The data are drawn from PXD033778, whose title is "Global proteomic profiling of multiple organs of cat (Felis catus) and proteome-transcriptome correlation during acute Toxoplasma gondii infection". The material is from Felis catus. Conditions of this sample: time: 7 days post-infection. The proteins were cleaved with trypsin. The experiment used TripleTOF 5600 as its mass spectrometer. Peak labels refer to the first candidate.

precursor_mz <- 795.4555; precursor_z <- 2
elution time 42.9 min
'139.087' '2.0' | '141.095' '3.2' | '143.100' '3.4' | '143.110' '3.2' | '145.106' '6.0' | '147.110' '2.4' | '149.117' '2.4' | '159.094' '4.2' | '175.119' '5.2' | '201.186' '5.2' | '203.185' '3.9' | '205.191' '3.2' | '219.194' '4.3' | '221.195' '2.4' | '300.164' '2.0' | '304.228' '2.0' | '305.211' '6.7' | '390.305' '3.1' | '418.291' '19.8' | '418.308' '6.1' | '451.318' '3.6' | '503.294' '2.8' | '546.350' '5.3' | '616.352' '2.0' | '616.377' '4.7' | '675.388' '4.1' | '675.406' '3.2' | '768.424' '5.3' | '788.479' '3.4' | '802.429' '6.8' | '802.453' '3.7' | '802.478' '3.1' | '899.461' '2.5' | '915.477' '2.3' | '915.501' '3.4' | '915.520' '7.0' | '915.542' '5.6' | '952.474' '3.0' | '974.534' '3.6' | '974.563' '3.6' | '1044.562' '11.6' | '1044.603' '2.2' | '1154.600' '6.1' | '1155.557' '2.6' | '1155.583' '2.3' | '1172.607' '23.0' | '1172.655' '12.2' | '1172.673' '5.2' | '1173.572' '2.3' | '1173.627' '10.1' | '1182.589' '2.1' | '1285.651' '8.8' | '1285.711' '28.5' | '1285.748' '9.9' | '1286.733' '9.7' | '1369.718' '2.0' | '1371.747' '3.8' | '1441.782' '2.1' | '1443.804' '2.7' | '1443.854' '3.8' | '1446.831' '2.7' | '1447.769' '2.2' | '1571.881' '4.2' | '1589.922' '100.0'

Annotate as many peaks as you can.
175.119 [y1 +R], 503.294 [y4 +TNL], 616.377 [y5 +I], 802.453 [y7 +GE], 915.520 [y8 +L], 1044.562 [y9 +E], 1172.607 [y10 +Q], 418.291 [b1 +[iTRAQ8plex]-I], 546.350 [b2 +Q], 675.406 [b3 +E], 788.479 [b4 +L], 974.534 [b6 +GE], 1154.600 [y10-H2O], 1155.583 [y10-NH3], 1285.711 [b9-NH3], 390.305 [a1], 305.211 [cleaved tag]

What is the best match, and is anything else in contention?
1. [iTRAQ8plex]-IQELGEITNLR, 99%

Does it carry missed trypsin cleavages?
Count: 0.

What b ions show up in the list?
b1, b2, b3, b4 and b6.

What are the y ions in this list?
y1, y4, y5, y7, y8, y9 and y10.